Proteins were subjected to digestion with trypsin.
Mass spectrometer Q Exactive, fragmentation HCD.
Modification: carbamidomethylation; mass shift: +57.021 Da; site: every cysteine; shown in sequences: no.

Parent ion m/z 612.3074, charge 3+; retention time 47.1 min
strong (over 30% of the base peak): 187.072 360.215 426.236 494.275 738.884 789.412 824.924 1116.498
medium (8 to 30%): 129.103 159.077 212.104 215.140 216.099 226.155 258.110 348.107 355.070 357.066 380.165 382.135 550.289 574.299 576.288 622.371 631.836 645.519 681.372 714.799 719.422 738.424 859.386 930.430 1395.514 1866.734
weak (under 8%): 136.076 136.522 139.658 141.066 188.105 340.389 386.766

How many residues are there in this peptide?
A total of 17 residues.

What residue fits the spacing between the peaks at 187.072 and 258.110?
The step is 71.038; alanine (A) has residue mass 71.037 and matches it.

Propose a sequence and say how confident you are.
1. DAATDVASRNDPKYVGR	0.99

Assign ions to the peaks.
136.076 = imm(Y), 159.077 = a2, 187.072 = b2, 226.155 = internal PK, 258.110 = b3, 360.215 = y6++, 494.275 = y4, 550.289 = y15+++, 622.371 = y5, 631.836 = y11++, 681.372 = y12++, 719.422 = y6, 738.884 = y13++, 789.412 = y14++, 824.924 = y15++, 1116.498 = b11